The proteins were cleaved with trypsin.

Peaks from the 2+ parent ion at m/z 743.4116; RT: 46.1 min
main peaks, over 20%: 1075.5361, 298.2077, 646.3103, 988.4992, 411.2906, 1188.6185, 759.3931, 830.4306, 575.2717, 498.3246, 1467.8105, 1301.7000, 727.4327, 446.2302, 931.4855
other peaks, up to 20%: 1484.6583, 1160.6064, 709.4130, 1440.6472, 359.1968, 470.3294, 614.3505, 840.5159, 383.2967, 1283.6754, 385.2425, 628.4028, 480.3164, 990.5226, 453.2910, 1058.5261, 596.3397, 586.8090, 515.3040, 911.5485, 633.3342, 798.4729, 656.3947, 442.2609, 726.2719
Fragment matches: 1075.5361 y11 | 298.2077 b3 | 646.3103 y6 | 988.4992 y10 | 411.2906 b4 | 1188.6185 y12 | 759.3931 y7 | 830.4306 y8 | 575.2717 y5 | 498.3246 b5 | 1301.7000 y13 | 727.4327 b8 | 446.2302 y4 | 931.4855 y9 | 709.4130 b8-H2O | 359.1968 y3 | 470.3294 a5 | 840.5159 b9 | 383.2967 a4 | 1283.6754 y13-H2O | 480.3164 b5-H2O | 1058.5261 y11-NH3 | 911.5485 b10 | 656.3947 b7
Proposed peptide: AILISGTALAESPSR, confident
Mods: none
Monoisotopic mass: 1484.8199 Da
Mass error: -7.5 ppm
Share of listed intensity explained: 80%
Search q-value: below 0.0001
Neutral mass: 1484.809 Da